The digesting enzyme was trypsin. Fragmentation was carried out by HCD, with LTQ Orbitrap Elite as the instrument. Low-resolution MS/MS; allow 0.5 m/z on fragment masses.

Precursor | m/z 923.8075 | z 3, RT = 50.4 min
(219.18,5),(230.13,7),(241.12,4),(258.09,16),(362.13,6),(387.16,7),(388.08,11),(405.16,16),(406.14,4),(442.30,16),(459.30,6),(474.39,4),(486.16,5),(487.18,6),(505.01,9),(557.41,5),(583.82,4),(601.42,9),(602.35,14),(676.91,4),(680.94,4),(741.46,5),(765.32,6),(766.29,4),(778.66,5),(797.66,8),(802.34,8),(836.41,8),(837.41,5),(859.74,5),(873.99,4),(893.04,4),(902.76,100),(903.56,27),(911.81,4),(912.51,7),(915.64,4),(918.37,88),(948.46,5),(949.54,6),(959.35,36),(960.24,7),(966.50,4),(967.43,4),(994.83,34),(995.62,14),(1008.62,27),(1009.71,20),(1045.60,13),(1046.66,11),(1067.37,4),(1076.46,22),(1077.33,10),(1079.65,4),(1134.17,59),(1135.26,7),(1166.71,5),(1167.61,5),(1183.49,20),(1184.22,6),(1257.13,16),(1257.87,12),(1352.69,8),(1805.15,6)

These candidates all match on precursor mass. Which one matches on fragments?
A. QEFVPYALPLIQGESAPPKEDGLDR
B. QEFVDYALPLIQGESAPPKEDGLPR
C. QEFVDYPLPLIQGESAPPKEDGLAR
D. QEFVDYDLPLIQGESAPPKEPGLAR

B

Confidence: 99%
Ion assignments: 230.13 a2; 241.12 b2-17; 258.09 b2; 387.16 b3-18; 388.08 b3-17; 405.16 b3; 406.14 b3+i; 442.30 y4; 486.16 b4-18; 487.18 b4-17; 505.01 y9(2+); 557.41 y5; 583.82 y11(2+); 602.35 y17(3+) or b5-17; 676.91 y13(2+); 765.32 b6-17; 797.66 y15(2+); 802.34 b14(2+); 836.41 b7-17; 837.41 b7-17+i; 902.76 y17(2+); 948.46 b8-18; 959.35 y18(2+); 966.50 b8; 994.83 y19(2+); 1008.62 y9; 1009.71 y9+i; 1045.60 b9-18; 1046.66 b9-18+i; 1076.46 y20(2+); 1079.65 y10; 1166.71 y11; 1183.49 y22(2+); 1184.22 b22-18(2+); 1257.13 y23(2+); 1352.69 y13